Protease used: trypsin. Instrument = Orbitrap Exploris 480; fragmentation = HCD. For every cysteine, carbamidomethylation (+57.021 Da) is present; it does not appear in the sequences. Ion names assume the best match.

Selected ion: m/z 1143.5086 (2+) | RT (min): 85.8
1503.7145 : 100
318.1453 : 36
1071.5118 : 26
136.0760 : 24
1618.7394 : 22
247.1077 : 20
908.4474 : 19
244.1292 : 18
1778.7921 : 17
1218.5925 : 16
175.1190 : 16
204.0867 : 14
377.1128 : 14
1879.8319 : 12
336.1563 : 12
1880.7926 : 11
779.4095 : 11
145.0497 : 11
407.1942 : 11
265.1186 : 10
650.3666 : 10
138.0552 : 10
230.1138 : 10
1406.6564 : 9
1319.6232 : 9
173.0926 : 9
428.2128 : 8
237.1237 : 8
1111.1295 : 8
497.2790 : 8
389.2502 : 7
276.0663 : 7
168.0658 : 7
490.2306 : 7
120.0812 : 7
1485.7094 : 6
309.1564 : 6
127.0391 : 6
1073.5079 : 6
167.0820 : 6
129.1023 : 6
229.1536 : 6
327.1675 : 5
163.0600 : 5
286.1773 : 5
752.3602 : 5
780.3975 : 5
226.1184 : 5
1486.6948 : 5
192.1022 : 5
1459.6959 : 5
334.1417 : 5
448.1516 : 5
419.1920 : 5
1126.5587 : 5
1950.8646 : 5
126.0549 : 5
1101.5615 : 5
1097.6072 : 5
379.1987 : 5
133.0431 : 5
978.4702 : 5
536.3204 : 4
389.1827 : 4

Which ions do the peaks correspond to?
175.1190 y1
389.2502 y3
536.3204 y4
650.3666 y5
779.4095 y6
908.4474 y7
1071.5118 y8
1218.5925 y9
1319.6232 y10
1406.6564 y11
1503.7145 y12
752.3602 y12++
1618.7394 y13
1778.7921 y14
1879.8319 y15
1950.8646 y16
265.1186 b2
336.1563 b3
407.1942 b4
1485.7094 y12-H2O
1486.6948 y12-NH3
247.1077 b2-H2O
318.1453 b3-H2O
389.1827 b4-H2O
490.2306 b5-H2O
237.1237 a2
379.1987 a4
173.0926 internal TA
226.1184 internal TAA-H2O
244.1292 internal TAA
276.0663 internal CD
377.1128 internal TCD
448.1516 internal ATCD
120.0812 imm F
133.0431 imm C(cam)
136.0760 imm Y

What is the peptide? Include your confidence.
YTAATCDPSTFYEENFTLR (prob. 99%)

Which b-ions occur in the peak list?
b2, b3 and b4.